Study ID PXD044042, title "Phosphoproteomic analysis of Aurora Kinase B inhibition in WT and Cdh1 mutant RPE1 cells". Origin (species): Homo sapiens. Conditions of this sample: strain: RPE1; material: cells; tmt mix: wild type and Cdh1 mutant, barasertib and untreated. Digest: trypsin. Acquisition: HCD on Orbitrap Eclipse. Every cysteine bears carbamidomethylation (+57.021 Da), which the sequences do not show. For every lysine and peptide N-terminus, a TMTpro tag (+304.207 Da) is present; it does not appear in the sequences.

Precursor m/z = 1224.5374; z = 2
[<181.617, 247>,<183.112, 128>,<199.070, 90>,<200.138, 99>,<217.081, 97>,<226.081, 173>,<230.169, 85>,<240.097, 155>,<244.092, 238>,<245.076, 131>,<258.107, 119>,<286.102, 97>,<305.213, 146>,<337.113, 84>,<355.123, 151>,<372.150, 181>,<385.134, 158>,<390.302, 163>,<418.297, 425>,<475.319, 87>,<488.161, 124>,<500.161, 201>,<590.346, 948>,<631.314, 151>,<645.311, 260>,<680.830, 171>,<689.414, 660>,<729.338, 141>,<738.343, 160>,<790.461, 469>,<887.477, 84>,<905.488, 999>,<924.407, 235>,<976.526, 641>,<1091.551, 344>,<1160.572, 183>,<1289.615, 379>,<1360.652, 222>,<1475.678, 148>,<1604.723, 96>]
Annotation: b1 (418.297) | b2 (475.319) | b3 (590.346) | b4 (689.414) | b5 (790.461) | b6 (905.488) | b7 (976.526) | b8 (1091.551) | y7-NH3 (729.338) | b6-H2O (887.477) | b9-H3PO4 (1160.572) | b10-H3PO4 (1289.615) | b11-H3PO4 (1360.652) | b12-H3PO4 (1475.678) | b13-H3PO4 (1604.723) | a1 (390.302) | TD-H2O internal (199.070) | TD internal (217.081) | EN-H2O internal (226.081) | EQ-H2O internal (240.097) | EN internal (244.092) | DE internal (245.076) | EQ internal (258.107) | NEQ internal (372.150) | DENE internal (488.161) | intact tag (305.213)
Call: LGDVTDADS(+79.97)EADENEQVSAV
Est. probability: 0.99
Mods: phosphorylation on S9 | Molecular formula: C90[13C]7H156N23[15N]2O46P | Calculated monoisotopic mass: 2447.0549 Da | Matched intensity: 77% | Cleavages seen: 8 of 19 | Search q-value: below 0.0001 | Organism: Homo sapiens | Neutral mass: 2447.060 Da